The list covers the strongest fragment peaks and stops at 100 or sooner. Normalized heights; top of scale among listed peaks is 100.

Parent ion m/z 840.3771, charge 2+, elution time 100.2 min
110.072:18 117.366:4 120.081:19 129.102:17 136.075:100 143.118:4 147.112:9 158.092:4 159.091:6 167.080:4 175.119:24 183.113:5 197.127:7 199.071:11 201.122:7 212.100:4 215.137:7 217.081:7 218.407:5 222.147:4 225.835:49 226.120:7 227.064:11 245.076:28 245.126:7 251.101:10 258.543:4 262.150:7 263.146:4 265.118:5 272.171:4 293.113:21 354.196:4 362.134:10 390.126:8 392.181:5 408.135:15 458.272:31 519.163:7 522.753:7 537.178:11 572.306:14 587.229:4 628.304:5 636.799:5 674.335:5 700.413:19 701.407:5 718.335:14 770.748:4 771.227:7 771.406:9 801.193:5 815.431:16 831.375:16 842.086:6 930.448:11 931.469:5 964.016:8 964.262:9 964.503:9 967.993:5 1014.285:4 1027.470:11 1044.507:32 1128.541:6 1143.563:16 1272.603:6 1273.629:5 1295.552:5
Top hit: EDYEVNDDKNPVSR [firm]
Mods: none
Formula: C69H106N20O29
Theoretical neutral mass: 1678.7435 Da
Bonds covered: 11 of 13
From protein: SWI/SNF complex subunit SMARCC2 (SMARCC2, Q8TAQ2)
Residues: 255-268
Termini: one end was not made by the enzyme
Stretches of unproven order: E1-D2, P11-V12
Fragment assignments: 175.119: y1, 262.150: y2, 458.272: y4, 572.306: y5, 700.413: y6, 815.431: y7, 930.448: y8, 1044.507: y9, 522.753: y9^2, 1143.563: y10, 1272.603: y11, 636.799: y11^2, 718.335: y12^2, 245.076: b2, 408.135: b3, 537.178: b4, 158.092: y1-17, 245.126: y2-17, 1027.470: y9-17, 628.304: y11-17^2, 227.064: b2-18, 390.126: b3-18, 519.163: b4-18, 217.081: a2, 831.375: parent-18^2, 197.127: int PV, 212.100: int NP, 265.118: int YE-28, 293.113: int YE, 392.181: int YEV, 136.075: immonium Y

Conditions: Sample: Homo sapiens. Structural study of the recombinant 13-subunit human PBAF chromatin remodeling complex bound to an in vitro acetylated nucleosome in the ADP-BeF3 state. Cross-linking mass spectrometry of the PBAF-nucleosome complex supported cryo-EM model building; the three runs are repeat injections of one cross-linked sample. Recorded for this sample: strain: Expi293F; material: purified recombinant PBAF complex bound to acetylated nucleosome; treatment: DSS cross-linking with ADP-BeF3. Enzymatic digestion was performed using trypsin. Which instrument and fragmentation? Q Exactive and HCD.